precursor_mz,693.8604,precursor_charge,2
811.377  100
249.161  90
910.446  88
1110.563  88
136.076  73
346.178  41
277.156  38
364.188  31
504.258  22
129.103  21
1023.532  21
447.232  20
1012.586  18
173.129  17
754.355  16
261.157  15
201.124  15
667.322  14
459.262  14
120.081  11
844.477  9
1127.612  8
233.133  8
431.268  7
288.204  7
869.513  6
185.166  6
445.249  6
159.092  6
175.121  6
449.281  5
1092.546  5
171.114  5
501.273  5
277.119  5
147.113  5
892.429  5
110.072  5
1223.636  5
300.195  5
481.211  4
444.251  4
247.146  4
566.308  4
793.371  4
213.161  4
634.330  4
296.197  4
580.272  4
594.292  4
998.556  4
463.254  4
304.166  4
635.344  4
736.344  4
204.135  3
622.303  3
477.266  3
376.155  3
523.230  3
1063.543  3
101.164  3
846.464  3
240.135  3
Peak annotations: [(129.103, "y1-H2O"), (136.076, "imm. Y"), (147.113, "y1"), (159.092, "imm. W"), (173.129, "int(LS-CO)"), (185.166, "int(IV-CO)"), (201.124, "int(LS)"), (204.135, "y2"), (213.161, "int(IV)"), (249.161, "a2"), (261.157, "y3"), (277.156, "b2"), (300.195, "int(SIV)"), (346.178, "b3-H2O"), (364.188, "b3"), (447.232, "y4"), (459.262, "b4-H2O"), (504.258, "y5"), (667.322, "y6"), (736.344, "y7-H2O"), (754.355, "y7"), (793.371, "y8-H2O"), (811.377, "y8"), (892.429, "y9-H2O"), (910.446, "y9"), (1023.532, "y10"), (1092.546, "y11-H2O"), (1110.563, "y11"), (1223.636, "y12")]
Matches:
1. YLSIVGSYGWGGK	confident, 99%
Modified residues: none | Mass error: +6.0 ppm | Source protein: Metallo-beta-lactamase family protein (DVU_2014, Q72AI0) | Species: Nitratidesulfovibrio vulgaris | Precursor neutral mass: 1385.706 Da | Stretches of unproven order: none

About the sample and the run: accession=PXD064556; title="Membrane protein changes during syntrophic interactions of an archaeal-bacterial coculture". The study's record names Nitratidesulfovibrio vulgaris str. Hildenborough and Methanococcus maripaludis S2. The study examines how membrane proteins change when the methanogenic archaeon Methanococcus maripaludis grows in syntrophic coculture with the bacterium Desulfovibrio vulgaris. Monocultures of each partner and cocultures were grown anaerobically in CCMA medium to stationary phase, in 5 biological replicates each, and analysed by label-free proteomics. Recorded for this sample: material: whole cells; medium: CCMA medium, anaerobic, 37 °C; time: stationary phase. Protease for the digest: trypsin. Instrument: Orbitrap Exploris 480; fragmentation: HCD.